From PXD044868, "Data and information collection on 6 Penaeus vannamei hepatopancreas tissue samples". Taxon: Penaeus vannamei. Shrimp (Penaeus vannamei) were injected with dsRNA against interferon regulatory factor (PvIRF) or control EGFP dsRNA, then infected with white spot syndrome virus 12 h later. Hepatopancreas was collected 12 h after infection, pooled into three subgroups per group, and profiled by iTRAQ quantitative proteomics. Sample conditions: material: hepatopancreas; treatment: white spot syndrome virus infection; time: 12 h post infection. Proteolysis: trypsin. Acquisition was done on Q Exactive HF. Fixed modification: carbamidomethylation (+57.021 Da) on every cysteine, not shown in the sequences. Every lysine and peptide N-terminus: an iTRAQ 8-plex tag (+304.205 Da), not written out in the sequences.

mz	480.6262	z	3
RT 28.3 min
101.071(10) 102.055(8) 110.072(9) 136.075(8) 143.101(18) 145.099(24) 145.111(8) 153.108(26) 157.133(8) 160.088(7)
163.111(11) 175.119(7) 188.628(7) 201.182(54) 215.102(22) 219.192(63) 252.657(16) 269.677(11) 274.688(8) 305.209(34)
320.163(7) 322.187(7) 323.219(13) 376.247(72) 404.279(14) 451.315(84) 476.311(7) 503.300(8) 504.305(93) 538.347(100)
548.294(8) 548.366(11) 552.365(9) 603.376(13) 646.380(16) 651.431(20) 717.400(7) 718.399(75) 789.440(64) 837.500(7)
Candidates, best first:
* AQVDALSK	high
Molecular formula: C49[13C]14H110N16[15N]2O19
Calculated monoisotopic mass: 1438.8605 Da
Precursor error: -2.6 ppm
Matched intensity: 62%
Cleavages seen: 7 of 7
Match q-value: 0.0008
From protein: Citrate synthase (C7M84_012693, A0A423SYM7)
Protein positions: 136-143
Neutral mass: 1438.857 Da
Annotated peaks:
101.071(10) [imm Q] 102.055(8) [none] 110.072(9) [none] 136.075(8) [none] 143.101(18) [none] 145.099(24) [none] 145.111(8) [none] 153.108(26) [none] 157.133(8) [none] 160.088(7) [none]
163.111(11) [none] 175.119(7) [none] 188.628(7) [none] 201.182(54) [none] 215.102(22) [int(VD)] 219.192(63) [none] 252.657(16) [none] 269.677(11) [y2++] 274.688(8) [none] 305.209(34) [tag ion]
320.163(7) [none] 322.187(7) [none] 323.219(13) [none] 376.247(72) [b1] 404.279(14) [none] 451.315(84) [y1] 476.311(7) [a2] 503.300(8) [none] 504.305(93) [b2] 538.347(100) [y2]
548.294(8) [none] 548.366(11) [none] 552.365(9) [none] 603.376(13) [b3] 646.380(16) [none] 651.431(20) [y3] 717.400(7) [none] 718.399(75) [b4] 789.440(64) [b5] 837.500(7) [y5]